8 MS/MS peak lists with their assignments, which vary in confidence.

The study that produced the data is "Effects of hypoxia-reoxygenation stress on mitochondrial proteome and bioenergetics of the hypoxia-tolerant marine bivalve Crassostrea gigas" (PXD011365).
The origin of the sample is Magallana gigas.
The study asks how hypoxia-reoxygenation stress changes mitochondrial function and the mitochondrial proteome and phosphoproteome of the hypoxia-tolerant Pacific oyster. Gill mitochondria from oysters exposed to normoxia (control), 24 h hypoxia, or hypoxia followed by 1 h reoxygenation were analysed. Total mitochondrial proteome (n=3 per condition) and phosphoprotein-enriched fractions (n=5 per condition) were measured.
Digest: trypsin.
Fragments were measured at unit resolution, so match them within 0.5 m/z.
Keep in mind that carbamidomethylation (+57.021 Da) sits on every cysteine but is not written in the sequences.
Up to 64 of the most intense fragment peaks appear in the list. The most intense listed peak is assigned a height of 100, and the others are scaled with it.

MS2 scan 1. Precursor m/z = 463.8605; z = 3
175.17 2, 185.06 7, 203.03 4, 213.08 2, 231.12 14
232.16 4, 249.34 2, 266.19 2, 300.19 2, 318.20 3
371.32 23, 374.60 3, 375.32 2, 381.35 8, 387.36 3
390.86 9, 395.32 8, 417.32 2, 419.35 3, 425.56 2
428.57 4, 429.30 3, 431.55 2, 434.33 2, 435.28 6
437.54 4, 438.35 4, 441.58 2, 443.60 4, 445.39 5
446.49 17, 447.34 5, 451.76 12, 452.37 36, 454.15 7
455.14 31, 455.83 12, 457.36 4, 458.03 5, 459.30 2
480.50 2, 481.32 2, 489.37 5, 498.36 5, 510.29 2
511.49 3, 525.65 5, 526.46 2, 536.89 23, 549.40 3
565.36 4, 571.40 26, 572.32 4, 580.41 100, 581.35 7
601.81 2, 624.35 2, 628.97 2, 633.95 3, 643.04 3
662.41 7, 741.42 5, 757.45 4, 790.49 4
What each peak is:
m/z 395.32: y3
m/z 510.29: y4
m/z 390.86: y6^2
m/z 455.14: y7^2
m/z 536.89: y8^2
m/z 580.41: y9^2
m/z 231.12: b2
m/z 318.20: b3
m/z 498.36: b8^2
m/z 446.49: y7-H2O^2
m/z 203.03: a2
Leading candidate: DDSYERNDYGR, probability 0.99

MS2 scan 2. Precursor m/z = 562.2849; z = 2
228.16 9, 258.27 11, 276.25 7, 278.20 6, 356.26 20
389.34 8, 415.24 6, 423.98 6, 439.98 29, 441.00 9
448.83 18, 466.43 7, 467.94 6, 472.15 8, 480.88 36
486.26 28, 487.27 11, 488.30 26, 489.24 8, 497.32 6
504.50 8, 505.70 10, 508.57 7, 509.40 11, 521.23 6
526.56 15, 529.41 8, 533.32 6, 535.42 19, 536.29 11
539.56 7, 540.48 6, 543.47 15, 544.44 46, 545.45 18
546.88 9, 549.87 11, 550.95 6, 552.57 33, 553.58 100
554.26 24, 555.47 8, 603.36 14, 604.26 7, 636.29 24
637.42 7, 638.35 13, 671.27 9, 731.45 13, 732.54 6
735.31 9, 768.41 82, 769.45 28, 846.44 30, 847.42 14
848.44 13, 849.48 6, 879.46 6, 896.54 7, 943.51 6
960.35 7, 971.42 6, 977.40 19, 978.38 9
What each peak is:
m/z 276.25: y2
m/z 389.34: y3
m/z 488.30: y4
m/z 603.36: y5
m/z 731.45: y6
m/z 846.44: y7
m/z 480.88: y8^2
m/z 278.20: b2
m/z 521.23: b4
m/z 636.29: b5
m/z 735.31: b6
m/z 977.40: b8
m/z 943.51: y8-NH3
m/z 960.35: b8-NH3
m/z 553.58: precursor-H2O^2
m/z 489.24: y4 iso1
m/z 604.26: y5 iso1
m/z 637.42: b5 iso1
m/z 732.54: y6 iso1
m/z 847.42: y7 iso1
m/z 978.38: b8 iso1
Leading candidate: YNDKDVLEK, probability 0.99

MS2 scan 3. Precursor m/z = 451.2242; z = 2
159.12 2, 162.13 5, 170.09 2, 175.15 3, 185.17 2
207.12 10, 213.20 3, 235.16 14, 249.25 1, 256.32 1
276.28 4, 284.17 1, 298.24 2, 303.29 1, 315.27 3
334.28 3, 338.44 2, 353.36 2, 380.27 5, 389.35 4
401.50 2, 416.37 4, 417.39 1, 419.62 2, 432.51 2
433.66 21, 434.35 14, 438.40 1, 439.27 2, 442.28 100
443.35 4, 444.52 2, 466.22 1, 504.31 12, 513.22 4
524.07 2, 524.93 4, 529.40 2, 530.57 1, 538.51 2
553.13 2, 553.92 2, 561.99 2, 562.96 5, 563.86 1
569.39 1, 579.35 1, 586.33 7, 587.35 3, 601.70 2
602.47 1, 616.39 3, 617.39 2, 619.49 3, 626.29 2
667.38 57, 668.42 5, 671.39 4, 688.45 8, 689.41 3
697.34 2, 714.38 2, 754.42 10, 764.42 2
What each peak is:
m/z 175.15: y1
m/z 276.28: y2
m/z 389.35: y3
m/z 504.31: y4
m/z 667.38: y5
m/z 334.28: y5^2
m/z 754.42: y6
m/z 235.16: b2
m/z 513.22: b4
m/z 380.27: b3-H2O
m/z 207.12: a2
m/z 442.28: precursor-H2O^2
m/z 668.42: y5 iso1
Leading candidate: FSYDITR, probability 0.99

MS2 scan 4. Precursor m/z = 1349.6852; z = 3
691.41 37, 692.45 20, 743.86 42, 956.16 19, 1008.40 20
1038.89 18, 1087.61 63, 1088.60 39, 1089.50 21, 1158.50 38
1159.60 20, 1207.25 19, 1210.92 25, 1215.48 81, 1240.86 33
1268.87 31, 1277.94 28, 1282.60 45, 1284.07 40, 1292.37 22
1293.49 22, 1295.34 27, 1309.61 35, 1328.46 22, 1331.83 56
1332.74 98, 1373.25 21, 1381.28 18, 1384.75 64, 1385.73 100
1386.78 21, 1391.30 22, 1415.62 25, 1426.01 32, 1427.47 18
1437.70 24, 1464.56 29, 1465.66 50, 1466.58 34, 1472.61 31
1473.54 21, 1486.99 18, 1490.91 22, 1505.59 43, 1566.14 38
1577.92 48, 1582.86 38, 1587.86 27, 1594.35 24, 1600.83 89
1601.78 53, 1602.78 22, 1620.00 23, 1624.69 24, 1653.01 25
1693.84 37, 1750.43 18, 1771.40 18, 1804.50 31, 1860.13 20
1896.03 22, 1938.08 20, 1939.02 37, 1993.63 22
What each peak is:
m/z 691.41: y6
m/z 1087.61: y10
m/z 1384.75: y13
m/z 1600.83: y15
m/z 1292.37: y24^2
m/z 1653.01: y31^2
m/z 1464.56: b14
m/z 1577.92: b15
m/z 1771.40: b34^2
m/z 1158.50: y11 or b22-H2O^2
m/z 692.45: y6 iso1
m/z 1088.60: y10 iso1
m/z 1601.78: y15 iso1
Leading candidate: ILSSQDVMSGFDAILDNLAELTIDTPEAPSVIGQFIAR, probability 0.60

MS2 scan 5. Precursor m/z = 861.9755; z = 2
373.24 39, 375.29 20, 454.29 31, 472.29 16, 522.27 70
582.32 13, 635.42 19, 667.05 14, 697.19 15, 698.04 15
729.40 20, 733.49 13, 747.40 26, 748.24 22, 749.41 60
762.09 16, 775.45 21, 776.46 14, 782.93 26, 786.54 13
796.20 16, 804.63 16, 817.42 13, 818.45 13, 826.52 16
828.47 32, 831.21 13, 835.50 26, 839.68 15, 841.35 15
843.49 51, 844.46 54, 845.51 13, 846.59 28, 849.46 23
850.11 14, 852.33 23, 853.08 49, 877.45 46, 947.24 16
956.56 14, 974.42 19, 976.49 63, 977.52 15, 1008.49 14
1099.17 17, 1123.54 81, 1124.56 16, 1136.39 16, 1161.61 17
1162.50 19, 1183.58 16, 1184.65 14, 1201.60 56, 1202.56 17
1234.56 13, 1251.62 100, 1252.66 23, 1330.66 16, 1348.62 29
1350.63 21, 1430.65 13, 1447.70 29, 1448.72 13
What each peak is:
m/z 375.29: y3
m/z 522.27: y4
m/z 635.42: y5
m/z 749.41: y6
m/z 877.45: y7
m/z 976.49: y8
m/z 1123.54: y9
m/z 1251.62: y10
m/z 1350.63: y11
m/z 782.93: y13^2
m/z 373.24: b4
m/z 472.29: b5
m/z 747.40: b7
m/z 974.42: b9
m/z 1201.60: b11
m/z 1348.62: b12
m/z 1447.70: b13
m/z 1234.56: y10-NH3
m/z 454.29: b5-H2O
m/z 582.32: b6-H2O
m/z 729.40: b7-H2O
m/z 828.47: b8-H2O
m/z 956.56: b9-H2O
m/z 1183.58: b11-H2O
m/z 1330.66: b12-H2O
m/z 1430.65: b13-NH3
m/z 818.45: y14^2 or a8
m/z 853.08: precursor-H2O^2
m/z 977.52: y8 iso1
m/z 1124.56: y9 iso1
m/z 1184.65: b11-H2O iso1
m/z 1202.56: b11 iso1
m/z 1252.66: y10 iso1
m/z 1448.72: b13 iso1
Leading candidate: SALTVQFVQNIFVEK, probability 0.99

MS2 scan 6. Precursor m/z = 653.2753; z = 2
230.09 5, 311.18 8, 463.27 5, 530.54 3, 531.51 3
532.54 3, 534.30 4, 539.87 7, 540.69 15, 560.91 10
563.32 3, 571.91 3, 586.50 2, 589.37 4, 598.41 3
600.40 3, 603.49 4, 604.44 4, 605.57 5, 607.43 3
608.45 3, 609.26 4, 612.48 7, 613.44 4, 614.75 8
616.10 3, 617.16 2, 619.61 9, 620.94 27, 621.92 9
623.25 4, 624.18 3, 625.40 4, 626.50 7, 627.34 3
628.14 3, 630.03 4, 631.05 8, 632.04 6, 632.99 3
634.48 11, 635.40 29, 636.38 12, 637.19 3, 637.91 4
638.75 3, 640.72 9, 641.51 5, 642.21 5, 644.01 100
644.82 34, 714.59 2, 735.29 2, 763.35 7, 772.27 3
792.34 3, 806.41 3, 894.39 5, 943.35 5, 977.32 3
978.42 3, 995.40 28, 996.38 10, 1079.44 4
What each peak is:
m/z 463.27: y4
m/z 534.30: y5
m/z 763.35: y7
m/z 894.39: y8
m/z 995.40: y9
m/z 311.18: b2
m/z 772.27: b6
m/z 978.42: y9-NH3
m/z 644.01: precursor-H2O^2
m/z 996.38: y9 iso1
Leading candidate: YM(ox)TMNDASTQK, probability 0.99

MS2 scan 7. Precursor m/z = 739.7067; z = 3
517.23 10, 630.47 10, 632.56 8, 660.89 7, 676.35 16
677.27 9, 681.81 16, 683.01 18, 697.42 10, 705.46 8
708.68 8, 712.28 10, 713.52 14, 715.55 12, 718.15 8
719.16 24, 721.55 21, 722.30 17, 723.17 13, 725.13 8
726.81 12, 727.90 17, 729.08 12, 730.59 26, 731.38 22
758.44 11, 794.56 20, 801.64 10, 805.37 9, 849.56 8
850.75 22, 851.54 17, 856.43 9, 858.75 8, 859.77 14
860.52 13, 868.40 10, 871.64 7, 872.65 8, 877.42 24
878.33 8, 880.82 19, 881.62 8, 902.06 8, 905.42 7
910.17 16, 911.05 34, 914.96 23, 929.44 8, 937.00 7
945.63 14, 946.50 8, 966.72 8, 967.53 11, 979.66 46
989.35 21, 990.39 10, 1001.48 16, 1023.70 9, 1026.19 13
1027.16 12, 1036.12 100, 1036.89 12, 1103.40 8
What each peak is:
m/z 517.23: y4
m/z 630.47: y5
m/z 758.44: y6
m/z 1001.48: y8
m/z 989.35: b9
m/z 1103.40: b11
m/z 730.59: b14^2
m/z 794.56: b15^2
m/z 914.96: b17^2
m/z 979.66: b18^2
m/z 1036.12: b19^2
m/z 990.39: b9 iso1
Leading candidate: APQETYADIGGLDQQIQEIK, probability 0.90

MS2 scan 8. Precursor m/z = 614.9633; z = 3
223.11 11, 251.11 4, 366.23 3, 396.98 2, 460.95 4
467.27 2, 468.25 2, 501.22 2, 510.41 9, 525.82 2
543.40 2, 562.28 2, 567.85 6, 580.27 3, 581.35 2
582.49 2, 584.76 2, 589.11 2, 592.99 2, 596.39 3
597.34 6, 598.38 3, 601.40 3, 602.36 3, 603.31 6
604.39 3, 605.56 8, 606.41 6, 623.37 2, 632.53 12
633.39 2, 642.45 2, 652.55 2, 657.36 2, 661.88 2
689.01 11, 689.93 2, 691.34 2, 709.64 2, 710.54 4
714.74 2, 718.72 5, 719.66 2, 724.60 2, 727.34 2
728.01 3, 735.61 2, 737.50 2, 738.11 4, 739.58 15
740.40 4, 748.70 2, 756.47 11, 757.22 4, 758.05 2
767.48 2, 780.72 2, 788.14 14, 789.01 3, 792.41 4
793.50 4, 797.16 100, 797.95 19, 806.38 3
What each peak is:
m/z 792.41: y7
m/z 460.95: y8^2
m/z 510.41: y9^2
m/z 567.85: y10^2
m/z 632.53: y11^2
m/z 689.01: y12^2
m/z 739.58: y13^2
m/z 797.16: y14^2
m/z 251.11: b2
m/z 366.23: b3
m/z 580.27: b5
m/z 788.14: y14-H2O^2
m/z 562.28: b5-H2O
m/z 691.34: b6-H2O
m/z 223.11: a2
m/z 581.35: b5 iso1
Leading candidate: SYDTLEDVKPEQGYAK, probability 0.99